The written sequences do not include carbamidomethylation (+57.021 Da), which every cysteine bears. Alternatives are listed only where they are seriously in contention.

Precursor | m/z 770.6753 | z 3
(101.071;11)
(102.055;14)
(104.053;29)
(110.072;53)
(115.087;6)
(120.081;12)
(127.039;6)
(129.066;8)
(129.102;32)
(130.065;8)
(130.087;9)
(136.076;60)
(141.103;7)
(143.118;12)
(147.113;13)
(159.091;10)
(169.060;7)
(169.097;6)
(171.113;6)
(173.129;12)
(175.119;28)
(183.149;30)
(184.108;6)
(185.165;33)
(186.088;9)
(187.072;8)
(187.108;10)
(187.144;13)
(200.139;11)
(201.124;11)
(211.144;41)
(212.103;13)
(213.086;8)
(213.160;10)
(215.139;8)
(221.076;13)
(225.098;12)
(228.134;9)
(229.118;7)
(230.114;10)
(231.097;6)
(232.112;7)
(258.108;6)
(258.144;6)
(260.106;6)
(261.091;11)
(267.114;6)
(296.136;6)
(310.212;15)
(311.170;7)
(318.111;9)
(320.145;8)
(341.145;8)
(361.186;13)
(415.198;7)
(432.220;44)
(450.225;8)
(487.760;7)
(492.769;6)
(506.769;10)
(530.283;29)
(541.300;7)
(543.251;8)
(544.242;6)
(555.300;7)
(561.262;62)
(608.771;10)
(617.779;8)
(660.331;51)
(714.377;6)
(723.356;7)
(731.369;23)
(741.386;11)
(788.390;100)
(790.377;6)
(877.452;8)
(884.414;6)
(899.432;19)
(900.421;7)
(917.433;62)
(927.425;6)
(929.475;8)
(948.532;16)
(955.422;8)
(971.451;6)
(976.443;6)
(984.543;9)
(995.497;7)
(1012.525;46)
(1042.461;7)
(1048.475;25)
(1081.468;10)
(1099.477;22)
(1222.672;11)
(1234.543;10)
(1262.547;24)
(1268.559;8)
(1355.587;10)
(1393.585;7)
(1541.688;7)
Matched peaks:
101.071,a2
102.055,immonium E
104.053,immonium M
110.072,immonium H
129.066,b2
136.076,immonium Y
143.118,int. AV-CO
159.091,immonium W
169.060,int. EG-H2O
171.113,int. AV
175.119,y1
187.072,int. EG
201.124,int. VE-CO
212.103,b3-H2O
213.086,int. TE-H2O
228.134,int. GAV
229.118,int. VE
230.114,b3
231.097,int. TE
258.108,int. EGA
261.091,int. ME
318.111,int. MEG
341.145,b4-H2O
361.186,y3
415.198,y4-NH3
432.220,y4
543.251,y5-H2O
544.242,y5-NH3
561.262,y5
660.331,y6
731.369,y7
788.390,y8
917.433,y9
955.422,b9
976.443,y18²⁺
1042.461,b10
1048.475,y10
1081.468,b11-H2O
1099.477,b11
1234.543,a12
1262.547,b12
1268.559,y12
1355.587,y13
1393.585,b13
Putative IDs:
  AGTETATHWSGYMEGAVEAGER - 99%
Molecular formula: C97H144N28O36S | Calculated monoisotopic mass: 2309.0019 Da

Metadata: The biological material was derived from Homo sapiens. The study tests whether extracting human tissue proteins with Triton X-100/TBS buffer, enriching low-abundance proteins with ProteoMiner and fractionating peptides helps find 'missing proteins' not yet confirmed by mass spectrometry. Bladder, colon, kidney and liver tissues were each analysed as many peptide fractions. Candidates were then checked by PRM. Recorded for this sample: material: liver tissue; method: LC-MS/MS, Q Exactive HF. Acquired with HCD fragmentation.